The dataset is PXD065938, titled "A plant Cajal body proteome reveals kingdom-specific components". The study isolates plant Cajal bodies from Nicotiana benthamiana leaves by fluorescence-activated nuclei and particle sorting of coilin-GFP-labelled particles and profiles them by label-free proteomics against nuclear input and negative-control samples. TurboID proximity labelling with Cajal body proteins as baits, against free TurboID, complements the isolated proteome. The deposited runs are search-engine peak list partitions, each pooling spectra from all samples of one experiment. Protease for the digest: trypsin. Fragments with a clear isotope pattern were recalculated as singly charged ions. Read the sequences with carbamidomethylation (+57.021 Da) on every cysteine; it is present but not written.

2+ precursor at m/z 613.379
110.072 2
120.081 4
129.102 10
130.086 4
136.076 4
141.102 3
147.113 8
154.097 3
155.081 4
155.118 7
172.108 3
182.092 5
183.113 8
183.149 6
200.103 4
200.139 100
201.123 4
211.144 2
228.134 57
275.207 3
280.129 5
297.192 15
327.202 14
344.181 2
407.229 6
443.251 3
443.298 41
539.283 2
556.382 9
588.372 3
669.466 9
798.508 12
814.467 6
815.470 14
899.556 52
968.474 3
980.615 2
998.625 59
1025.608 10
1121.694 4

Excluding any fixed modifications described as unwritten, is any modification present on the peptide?
No, nothing to report.

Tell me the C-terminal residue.
K, lysine.

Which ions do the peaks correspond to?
{"129.102": "y1-H2O", "130.086": "y1-NH3", "147.113": "y1", "183.113": "int. VT-H2O", "183.149": "int. LP-CO", "200.139": "a2", "201.123": "int. VT", "211.144": "int. LP", "228.134": "b2", "275.207": "y2", "297.192": "int. PAK", "327.202": "b3", "344.181": "int. TEI", "443.251": "int. IVTE", "443.298": "y4", "539.283": "b5-H2O", "556.382": "y5", "669.466": "y6", "798.508": "y7", "899.556": "y8", "980.615": "y9-H2O", "998.625": "y9"}

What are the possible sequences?
NIVTEILPAKK - 0.99

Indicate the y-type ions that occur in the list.
y1, y2, y4, y5, y6, y7, y8 and y9.

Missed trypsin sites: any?
Total missed: 1 (after K10).

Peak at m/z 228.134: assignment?
It is b2 at m/z 228.134: the first 2 residues (NI), charge 1+.